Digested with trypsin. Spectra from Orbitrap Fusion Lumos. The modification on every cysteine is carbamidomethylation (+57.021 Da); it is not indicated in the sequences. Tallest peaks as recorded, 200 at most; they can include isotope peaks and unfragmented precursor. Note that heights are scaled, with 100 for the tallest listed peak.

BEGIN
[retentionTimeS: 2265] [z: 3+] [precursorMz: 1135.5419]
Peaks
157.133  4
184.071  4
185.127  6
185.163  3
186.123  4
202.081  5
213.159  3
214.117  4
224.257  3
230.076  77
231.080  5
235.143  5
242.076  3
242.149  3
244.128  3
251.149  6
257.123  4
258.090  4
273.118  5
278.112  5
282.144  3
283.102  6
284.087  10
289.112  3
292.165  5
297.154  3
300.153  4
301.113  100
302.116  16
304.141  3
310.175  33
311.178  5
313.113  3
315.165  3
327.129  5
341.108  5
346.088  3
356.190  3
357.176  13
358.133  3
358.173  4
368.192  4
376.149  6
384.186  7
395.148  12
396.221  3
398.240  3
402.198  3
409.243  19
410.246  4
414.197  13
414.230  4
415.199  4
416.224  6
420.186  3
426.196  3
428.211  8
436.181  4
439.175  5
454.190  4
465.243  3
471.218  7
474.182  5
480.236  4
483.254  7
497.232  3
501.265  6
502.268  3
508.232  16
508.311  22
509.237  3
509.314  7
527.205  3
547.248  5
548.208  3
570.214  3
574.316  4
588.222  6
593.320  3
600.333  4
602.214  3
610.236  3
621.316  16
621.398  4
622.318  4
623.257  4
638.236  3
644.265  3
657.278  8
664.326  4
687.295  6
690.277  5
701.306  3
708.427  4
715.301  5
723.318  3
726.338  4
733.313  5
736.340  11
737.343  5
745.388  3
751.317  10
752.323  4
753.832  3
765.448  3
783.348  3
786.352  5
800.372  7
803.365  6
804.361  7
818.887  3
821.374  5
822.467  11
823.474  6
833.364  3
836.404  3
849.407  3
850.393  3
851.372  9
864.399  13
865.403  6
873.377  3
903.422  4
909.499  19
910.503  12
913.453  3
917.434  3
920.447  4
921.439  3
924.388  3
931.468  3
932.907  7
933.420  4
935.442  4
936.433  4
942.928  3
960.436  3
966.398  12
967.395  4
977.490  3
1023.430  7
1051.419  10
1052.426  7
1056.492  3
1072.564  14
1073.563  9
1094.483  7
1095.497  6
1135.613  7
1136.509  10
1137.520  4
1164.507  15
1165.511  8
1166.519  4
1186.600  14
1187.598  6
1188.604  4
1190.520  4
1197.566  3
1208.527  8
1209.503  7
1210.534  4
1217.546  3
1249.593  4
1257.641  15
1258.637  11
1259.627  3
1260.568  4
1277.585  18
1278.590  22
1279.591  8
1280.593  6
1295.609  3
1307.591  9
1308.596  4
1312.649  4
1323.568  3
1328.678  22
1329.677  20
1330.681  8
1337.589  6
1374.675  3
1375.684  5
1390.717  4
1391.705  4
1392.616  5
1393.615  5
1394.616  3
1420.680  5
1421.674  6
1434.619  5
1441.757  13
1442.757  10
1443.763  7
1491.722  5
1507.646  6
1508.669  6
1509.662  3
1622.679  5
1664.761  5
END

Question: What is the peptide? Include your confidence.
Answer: NDALGADPCHLIN(deam)DDKNVIAANYSGGSIVVYK, probability 90%

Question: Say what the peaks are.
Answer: 310.175 y2 | 409.243 y3 | 508.311 y4 | 621.398 y5 | 708.427 y6 | 765.448 y7 | 822.467 y8 | 909.499 y9 | 1072.564 y10 | 1186.600 y11 | 1257.641 y12 | 1328.678 y13 | 1441.757 y14 | 1374.675 y25(2+) | 230.076 b2 | 301.113 b3 | 414.197 b4 | 471.218 b5 | 657.278 b7 | 1051.419 b10 | 1164.507 b11 | 1277.585 b12 | 1392.616 b13 | 1507.646 b14 | 1622.679 b15 | 932.907 b17(2+) | 292.165 y2-18 | 283.102 b3-18 | 284.087 b3-17 | 454.190 b5-17 | 1260.568 b12-17 | 924.388 b17-17(2+) | 202.081 a2 | 273.118 a3 | 1023.430 a10 | 1136.509 a11 | 1249.593 a12 | 157.133 int(AL-28) | 185.127 int(AL) | 185.163 int(VI-28) | 186.123 int(NV-28) | 213.159 int(VI) | 214.117 int(NV) | 242.149 int(ALG) | 244.128 int(DK) | 251.149 int(HL) | 257.123 int(AAN) | 258.090 int(PC) | 278.112 int(NY) | 289.112 int(SGGS) | 300.153 int(DAL) | 315.165 int(GGSI) | 346.088 int(N(deam)DD) | 357.176 int(DALG) | 358.173 int(DKN) | 395.148 int(PCH) | 398.240 int(NVIA) | 420.186 int(AANY) | 436.181 int(ANYS) | 474.182 int(N(deam)DDK) | 508.232 int(PCHL) | 621.316 int(PCHLI) | 736.340 int(PCHLIN(deam)) | 231.080 b2 iso1 | 302.116 b3 iso1 | 311.178 y2 iso1 | 410.246 y3 iso1 | 415.199 b4 iso1 | 509.237 int(PCHL) iso1 | 509.314 y4 iso1 | 622.318 int(PCHLI) iso1 | 737.343 int(PCHLIN(deam)) iso1 | 823.474 y8 iso1 | 910.503 y9 iso1 | 1052.426 b10 iso1 | 1073.563 y10 iso1 | 1137.520 a11 iso1 | 1165.511 b11 iso1 | 1166.519 b11 iso2 | 1187.598 y11 iso1 | 1188.604 y11 iso2 | 1258.637 y12 iso1 | 1278.590 b12 iso1 | 1279.591 b12 iso2 | 1280.593 b12 iso3 | 1329.677 y13 iso1 | 1330.681 y13 iso2 | 1393.615 b13 iso1 | 1394.616 b13 iso2 | 1442.757 y14 iso1 | 1443.763 y14 iso2